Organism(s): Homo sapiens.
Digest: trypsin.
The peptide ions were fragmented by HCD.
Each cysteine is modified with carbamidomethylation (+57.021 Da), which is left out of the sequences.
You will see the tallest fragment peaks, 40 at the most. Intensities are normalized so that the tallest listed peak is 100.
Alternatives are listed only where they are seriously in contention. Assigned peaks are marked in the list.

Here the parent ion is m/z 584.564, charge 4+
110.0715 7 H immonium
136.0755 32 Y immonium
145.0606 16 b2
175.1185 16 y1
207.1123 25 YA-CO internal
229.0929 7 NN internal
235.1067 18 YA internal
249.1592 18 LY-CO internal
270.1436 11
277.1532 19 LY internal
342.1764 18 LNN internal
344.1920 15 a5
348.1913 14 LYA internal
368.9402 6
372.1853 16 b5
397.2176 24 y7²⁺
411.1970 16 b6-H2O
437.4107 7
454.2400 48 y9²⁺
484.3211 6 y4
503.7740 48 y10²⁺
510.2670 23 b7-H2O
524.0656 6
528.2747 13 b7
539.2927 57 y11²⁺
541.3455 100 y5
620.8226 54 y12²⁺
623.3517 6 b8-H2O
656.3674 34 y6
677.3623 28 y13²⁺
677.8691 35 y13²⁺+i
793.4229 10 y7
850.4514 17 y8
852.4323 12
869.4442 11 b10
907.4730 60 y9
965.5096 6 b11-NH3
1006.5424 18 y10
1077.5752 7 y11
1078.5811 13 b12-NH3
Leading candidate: SGAGVGVLNNLLYAVGGHDGPLVR
Confidence in the match: 0.90
Formula: C103H167N31O31; Cleavages seen: 15 of 23; Source protein: Kelch-like protein 2 (KLHL2, O95198); Taxon: Homo sapiens; Measured neutral mass: 2334.227 Da; Residues whose order the peaks leave open: S1-G2, A3-V5, G6-V7, L8-N10, P21-V23